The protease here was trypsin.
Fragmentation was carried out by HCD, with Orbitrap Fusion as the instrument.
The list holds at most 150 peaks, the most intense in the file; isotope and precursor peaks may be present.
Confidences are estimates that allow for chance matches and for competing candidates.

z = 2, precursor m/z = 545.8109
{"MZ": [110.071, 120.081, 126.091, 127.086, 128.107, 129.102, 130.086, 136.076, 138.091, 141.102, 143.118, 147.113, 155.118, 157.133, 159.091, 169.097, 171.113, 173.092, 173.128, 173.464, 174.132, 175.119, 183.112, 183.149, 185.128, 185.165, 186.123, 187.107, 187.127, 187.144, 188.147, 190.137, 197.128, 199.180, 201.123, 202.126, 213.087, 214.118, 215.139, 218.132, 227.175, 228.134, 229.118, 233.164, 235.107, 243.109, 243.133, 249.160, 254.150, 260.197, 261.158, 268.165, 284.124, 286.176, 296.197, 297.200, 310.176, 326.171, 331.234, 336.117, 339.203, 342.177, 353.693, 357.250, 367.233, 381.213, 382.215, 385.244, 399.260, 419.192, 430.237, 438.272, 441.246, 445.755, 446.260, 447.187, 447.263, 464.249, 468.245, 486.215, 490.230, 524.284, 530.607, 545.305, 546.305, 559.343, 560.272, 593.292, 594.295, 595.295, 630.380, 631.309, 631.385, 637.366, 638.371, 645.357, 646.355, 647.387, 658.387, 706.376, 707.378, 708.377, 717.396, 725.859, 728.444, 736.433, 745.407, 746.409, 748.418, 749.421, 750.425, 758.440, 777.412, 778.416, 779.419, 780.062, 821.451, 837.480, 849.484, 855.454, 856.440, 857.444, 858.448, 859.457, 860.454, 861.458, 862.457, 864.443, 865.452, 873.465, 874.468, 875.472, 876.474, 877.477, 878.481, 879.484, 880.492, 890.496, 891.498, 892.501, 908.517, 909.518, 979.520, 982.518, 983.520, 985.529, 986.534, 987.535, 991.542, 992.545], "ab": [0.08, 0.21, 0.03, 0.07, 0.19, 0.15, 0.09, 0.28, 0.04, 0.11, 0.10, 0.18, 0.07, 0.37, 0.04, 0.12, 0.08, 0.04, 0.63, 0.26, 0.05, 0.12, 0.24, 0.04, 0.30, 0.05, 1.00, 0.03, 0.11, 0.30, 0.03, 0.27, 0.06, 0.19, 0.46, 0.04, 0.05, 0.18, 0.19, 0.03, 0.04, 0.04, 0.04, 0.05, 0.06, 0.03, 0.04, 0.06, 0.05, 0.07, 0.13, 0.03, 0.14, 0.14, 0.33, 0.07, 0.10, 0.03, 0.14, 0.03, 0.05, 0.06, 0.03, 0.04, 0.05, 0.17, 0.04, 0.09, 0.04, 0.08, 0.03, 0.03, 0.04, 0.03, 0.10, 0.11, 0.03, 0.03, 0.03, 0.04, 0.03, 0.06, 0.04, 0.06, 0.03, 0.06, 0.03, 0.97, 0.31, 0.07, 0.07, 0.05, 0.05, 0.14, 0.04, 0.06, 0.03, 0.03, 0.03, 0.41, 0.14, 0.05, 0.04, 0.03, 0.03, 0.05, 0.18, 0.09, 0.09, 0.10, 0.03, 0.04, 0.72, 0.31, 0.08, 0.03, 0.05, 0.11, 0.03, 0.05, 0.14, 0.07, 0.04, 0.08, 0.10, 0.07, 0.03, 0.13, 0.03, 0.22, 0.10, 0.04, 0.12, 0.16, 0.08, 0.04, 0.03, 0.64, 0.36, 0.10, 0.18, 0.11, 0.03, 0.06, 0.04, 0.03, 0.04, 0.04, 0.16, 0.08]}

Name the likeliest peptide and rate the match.
VTLALPDAYK
Confidence in the match: 99%
Other possibilities: nothing close

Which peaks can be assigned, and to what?
129.10 (y1-H2O+) | 130.09 (y1-NH3+) | 136.08 (Y immonium) | 147.11 (y1+) | 173.13 (a2+) | 174.13 (a2+ 13C) | 183.11 (b2-H2O+) | 201.12 (b2+) | 202.13 (b2+ 13C) | 268.17 (TLA-H2O internal) | 284.12 (PDA internal) | 286.18 (TLA internal) | 296.20 (b3-H2O+) | 297.20 (b3-H2O+ 13C) | 310.18 (y2+) | 326.17 (LPD internal) | 353.69 (y6++) | 357.25 (a4+) | 367.23 (b4-H2O+) | 381.21 (y3+) | 382.22 (y3+ 13C) | 385.24 (b4+) | 399.26 (TLAL internal) | 445.76 (y8++) | 447.19 (PDAY internal) | 593.29 (y5+) | 594.30 (y5+ 13C) | 595.30 (y5+ 13C2) | 706.38 (y6+) | 707.38 (y6+ 13C) | 708.38 (y6+ 13C2) | 777.41 (y7+) | 778.42 (y7+ 13C) | 779.42 (y7+ 13C2) | 873.47 (y8-NH3+) | 874.47 (y8-NH3+ 13C) | 875.47 (y8-NH3+ 13C2) | 890.50 (y8+) | 891.50 (y8+ 13C) | 892.50 (y8+ 13C2) | 991.54 (y9+) | 992.55 (y9+ 13C)

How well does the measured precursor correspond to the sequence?
Error in ppm: +0.2 (calculated m/z 545.8108).